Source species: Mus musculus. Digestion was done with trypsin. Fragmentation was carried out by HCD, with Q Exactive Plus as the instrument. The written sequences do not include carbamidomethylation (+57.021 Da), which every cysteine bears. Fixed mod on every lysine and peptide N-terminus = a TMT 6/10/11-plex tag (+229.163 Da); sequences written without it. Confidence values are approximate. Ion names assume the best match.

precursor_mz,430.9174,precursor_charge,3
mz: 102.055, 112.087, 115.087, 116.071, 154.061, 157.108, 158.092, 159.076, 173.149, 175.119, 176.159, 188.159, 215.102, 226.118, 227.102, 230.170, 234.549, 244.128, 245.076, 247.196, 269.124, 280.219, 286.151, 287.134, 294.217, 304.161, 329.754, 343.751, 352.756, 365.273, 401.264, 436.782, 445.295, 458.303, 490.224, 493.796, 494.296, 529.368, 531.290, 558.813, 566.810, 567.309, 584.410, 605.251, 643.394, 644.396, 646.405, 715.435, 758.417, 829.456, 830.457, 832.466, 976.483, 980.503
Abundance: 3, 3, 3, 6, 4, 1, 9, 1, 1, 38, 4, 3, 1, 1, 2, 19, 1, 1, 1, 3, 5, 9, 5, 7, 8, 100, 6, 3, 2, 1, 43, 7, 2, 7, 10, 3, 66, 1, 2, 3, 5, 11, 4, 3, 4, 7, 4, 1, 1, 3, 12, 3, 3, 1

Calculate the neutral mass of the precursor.
Result 1289.730 Da; calc: (m/z − 1.00728) × 3.

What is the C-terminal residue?
R (arginine).

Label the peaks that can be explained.
y1 +R at 175.119, y2 +E at 304.161, y4 +AD at 490.224, y5 +N(+0.98) at 605.251, b1++ +K at 294.217, b2++ +V at 343.751, b3++ +N(+0.98) at 401.264, b4++ +A at 436.782, b5++ +D at 494.296, b6++ +E at 558.813, y1-H2O at 157.108, y1-NH3 at 158.092, y2-H2O at 286.151, y2-NH3 at 287.134, int(VN(+0.98)) at 215.102, int(DE) at 245.076, immonium E at 102.055, immonium R-NH3 at 112.087, whole tag at 230.170

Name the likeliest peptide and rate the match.
KVN(+0.98)ADER
Estimated confidence: firm, 99%